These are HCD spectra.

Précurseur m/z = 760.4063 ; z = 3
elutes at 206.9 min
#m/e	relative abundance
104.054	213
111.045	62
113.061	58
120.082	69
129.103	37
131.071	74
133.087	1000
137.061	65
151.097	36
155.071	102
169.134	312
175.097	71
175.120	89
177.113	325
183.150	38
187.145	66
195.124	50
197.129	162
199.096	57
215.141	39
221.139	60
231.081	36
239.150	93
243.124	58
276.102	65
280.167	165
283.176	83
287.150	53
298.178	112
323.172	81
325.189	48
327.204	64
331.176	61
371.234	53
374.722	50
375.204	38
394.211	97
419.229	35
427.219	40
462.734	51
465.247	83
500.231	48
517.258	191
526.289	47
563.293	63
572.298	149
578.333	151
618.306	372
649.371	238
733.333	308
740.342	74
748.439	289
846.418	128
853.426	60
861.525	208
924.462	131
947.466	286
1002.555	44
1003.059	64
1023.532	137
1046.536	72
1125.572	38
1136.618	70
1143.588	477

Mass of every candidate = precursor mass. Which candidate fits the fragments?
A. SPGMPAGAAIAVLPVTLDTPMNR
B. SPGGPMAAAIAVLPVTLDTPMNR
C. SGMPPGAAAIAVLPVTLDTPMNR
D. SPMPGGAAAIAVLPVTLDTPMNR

SGMPPGAAAIAVLPVTLDTPMNR, option C. Matched b and y ions by option: 14 for A, 14 for B, 16 for C and 14 for D.

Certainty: 0.99
Annotation: 104.054 imm M, 175.120 y1, 276.102 b3, 280.167 internal-PVT-H2O, 298.178 internal-PVT, 323.172 internal-PPGA, 327.204 internal-AAAI, 394.211 internal-PPGAA, 427.219 internal-LDTP, 465.247 internal-PPGAAA, 500.231 y4-NH3, 517.258 y4, 526.289 internal-PVTLD, 563.293 y10-H2O(2+), 572.298 y10(2+), 618.306 y5, 733.333 y6, 740.342 b9, 846.418 y7, 853.426 b10, 924.462 b11, 947.466 y8, 1002.555 y20(2+), 1003.059 y20(2+) 13C, 1023.532 b12, 1046.536 y9, 1125.572 y10-H2O, 1136.618 b13, 1143.588 y10